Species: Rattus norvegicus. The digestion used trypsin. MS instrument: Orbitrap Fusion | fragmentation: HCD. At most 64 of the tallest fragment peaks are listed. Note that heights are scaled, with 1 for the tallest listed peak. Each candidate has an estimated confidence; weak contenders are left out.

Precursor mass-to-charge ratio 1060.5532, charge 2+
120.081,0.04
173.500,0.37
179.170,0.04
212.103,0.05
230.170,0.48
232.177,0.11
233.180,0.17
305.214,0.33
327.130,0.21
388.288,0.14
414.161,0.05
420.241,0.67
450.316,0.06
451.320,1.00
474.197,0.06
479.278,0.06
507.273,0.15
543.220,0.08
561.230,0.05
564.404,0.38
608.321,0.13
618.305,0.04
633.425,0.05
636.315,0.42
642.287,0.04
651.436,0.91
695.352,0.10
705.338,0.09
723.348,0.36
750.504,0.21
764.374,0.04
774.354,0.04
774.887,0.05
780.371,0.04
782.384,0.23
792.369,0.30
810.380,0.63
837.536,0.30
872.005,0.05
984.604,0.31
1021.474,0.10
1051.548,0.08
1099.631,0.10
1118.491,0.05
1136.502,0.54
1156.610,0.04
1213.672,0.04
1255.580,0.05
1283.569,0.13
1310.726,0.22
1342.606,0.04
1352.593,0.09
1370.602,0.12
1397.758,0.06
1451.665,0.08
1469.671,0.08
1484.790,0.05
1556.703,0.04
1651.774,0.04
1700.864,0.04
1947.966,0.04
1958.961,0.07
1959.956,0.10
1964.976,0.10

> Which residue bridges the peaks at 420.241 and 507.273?
The gap comes to 87.032. The residue that fits is serine (S), residue mass 87.032.

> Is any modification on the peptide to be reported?
Yes (a TMTpro tag on the N-terminus and a TMTpro tag on K14).

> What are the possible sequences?
(tmtpro)-DSESSPNDFSVSLK(tmtpro) (high)

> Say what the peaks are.
* 451.320 = y1
* 651.436 = y3
* 420.241 = b1
* 810.380 = b5
* 1136.502 = b8
* 636.315 = b3
* 564.404 = y2
* 723.348 = b4
* 305.214 = intact tag
* 984.604 = y6
* 837.536 = y5
* 792.369 = b5-18
* 782.384 = a5
* 1310.726 = y9
* 750.504 = y4
* 327.130 = PND internal
* 507.273 = b2
* 608.321 = a3
* 1283.569 = b9
* 1370.602 = b10
* 695.352 = a4
* 1099.631 = y7
* 1021.474 = b7
* 1352.593 = b10-18
* 705.338 = b4-18
* 1451.665 = b11-18
* 1469.671 = b11
* 1051.548 = precursor-18^2+
* 474.197 = PNDF internal
* 1397.758 = y10
* 479.278 = a2
* 414.161 = SPND internal
* 1118.491 = b8-18
* 1255.580 = a9
* 633.425 = y3-18
* 212.103 = PN internal
* 1484.790 = y11
* 561.230 = PNDFS internal
* 1213.672 = y8
* 1556.703 = b12
* 1700.864 = y13
* 618.305 = b3-18
* 120.081 = F immonium
* 1651.774 = b13-18
* 1342.606 = a10

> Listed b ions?
b1, b2, b3, b4, b5, b7, b8, b9, b10, b11 and b12.